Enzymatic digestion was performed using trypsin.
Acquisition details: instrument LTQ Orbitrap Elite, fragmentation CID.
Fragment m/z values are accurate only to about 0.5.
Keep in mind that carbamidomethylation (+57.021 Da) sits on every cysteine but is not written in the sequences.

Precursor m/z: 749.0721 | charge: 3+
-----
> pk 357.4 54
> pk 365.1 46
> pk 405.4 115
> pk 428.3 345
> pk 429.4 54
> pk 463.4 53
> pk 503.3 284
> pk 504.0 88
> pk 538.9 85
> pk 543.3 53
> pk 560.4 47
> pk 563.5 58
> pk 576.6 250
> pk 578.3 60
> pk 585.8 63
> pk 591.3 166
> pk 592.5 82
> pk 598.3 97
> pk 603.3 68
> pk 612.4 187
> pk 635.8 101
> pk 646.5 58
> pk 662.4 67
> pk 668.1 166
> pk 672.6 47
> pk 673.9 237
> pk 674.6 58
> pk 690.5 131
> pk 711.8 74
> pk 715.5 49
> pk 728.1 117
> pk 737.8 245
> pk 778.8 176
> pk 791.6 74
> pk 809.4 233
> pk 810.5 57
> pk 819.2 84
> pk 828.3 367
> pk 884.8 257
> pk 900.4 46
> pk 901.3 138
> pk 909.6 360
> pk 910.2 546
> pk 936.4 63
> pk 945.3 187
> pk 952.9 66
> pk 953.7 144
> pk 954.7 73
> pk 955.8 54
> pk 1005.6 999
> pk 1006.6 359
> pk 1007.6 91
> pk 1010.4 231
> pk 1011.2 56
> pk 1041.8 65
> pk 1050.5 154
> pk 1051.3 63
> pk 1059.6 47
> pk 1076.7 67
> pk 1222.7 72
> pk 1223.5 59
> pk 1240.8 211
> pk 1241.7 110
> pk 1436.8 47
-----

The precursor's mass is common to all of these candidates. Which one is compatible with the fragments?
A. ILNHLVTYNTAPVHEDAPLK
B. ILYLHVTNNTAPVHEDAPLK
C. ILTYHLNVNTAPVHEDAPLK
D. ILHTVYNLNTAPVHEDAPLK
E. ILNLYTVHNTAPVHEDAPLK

A, i.e. ILNHLVTYNTAPVHEDAPLK.

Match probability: 0.99
Assigned peaks: 357.4 y3 | 428.3 y4 | 543.3 y5 | 809.4 y7 | 405.4 y7^2 | 1005.6 y9 | 503.3 y9^2 | 1076.7 y10 | 538.9 y10^2 | 646.5 y12^2 | 728.1 y13^2 | 828.3 y15^2 | 884.8 y16^2 | 952.9 y17^2 | 635.8 y17^3 | 1010.4 y18^2 | 673.9 y18^3 | 591.3 b5 | 690.5 b6 | 791.6 b7 | 1240.8 b11 | 1436.8 b13 | 909.6 b16^2 | 945.3 b17^2 | 1059.6 y10-NH3 | 576.6 b10-H2O^2 | 1222.7 b11-H2O | 778.8 y14^2 or b14-H2O^2 | 1050.5 b19^2 or b9-H2O | 429.4 y4 M+1 | 810.5 y7 M+1 | 1006.6 y9 M+1 | 1223.5 b11-H2O M+1 | 1241.7 b11 M+1